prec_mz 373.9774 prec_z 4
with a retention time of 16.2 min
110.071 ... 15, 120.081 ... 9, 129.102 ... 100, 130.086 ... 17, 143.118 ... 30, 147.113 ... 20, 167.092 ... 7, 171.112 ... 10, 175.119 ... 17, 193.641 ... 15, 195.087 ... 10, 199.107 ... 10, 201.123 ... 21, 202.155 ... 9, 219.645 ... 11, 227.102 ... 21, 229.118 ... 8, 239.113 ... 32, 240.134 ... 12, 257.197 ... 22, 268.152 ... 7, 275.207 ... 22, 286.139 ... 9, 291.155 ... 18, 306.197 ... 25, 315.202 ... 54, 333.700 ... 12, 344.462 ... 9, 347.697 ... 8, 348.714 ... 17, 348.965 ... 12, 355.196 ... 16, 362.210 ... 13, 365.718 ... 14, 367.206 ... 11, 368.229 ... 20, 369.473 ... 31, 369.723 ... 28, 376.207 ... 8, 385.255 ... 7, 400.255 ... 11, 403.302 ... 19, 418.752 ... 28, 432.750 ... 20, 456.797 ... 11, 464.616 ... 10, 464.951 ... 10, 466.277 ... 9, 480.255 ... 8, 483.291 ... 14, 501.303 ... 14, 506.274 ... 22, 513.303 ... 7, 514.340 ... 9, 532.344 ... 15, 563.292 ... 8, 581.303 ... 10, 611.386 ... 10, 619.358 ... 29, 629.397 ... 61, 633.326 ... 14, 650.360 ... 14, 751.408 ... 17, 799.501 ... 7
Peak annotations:
y1 +K: 147.113
y2 +K: 275.207
y3 +K: 403.302
y3++: 202.155
y4 +E: 532.344
y5 +P: 629.397
y5++: 315.202
y7 +GL: 799.501
y7++: 400.255
y8++ +L: 456.797
y12+++: 464.616
y12++++: 348.714
b2 +TH: 239.113
b3 +K: 367.206
b4 +V: 466.277
b5 +D: 581.303
b5++: 291.155
b6++ +L: 347.697
b7 +G: 751.408
b7++: 376.207
b8++ +L: 432.750
y1-H2O: 129.102
y1-NH3: 130.086
y2-H2O: 257.197
y3-NH3++: 193.641
y5-H2O: 611.386
y5-H2O++: 306.197
b5-H2O: 563.292
prec-H2O++++: 369.473
prec-NH3++++: 369.723
internal LG-CO: 143.118
internal LG: 171.112
internal PE-CO: 199.107
internal DL-CO: 201.123
internal PE: 227.102
internal DL: 229.118
internal DLG: 286.139
internal PEK: 355.196
internal HKVD: 480.255
internal PEKK: 483.291
immonium H: 110.071
y12++++ isotope: 348.965
y12+++ isotope: 464.951
Shortlist:
1) THKVDLGLPEKKK - 99%
Calculated mass: 1491.8773 Da
Intensity explained: 74%
Neutral mass: 1491.880 Da
Residues whose order the peaks leave open: none

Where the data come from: The origin of the sample is Homo sapiens. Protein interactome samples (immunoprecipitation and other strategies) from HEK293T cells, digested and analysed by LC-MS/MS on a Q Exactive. Conditions of this sample: strain: HEK293T; material: cells. Protease used: trypsin. Precursor fragmentation: HCD.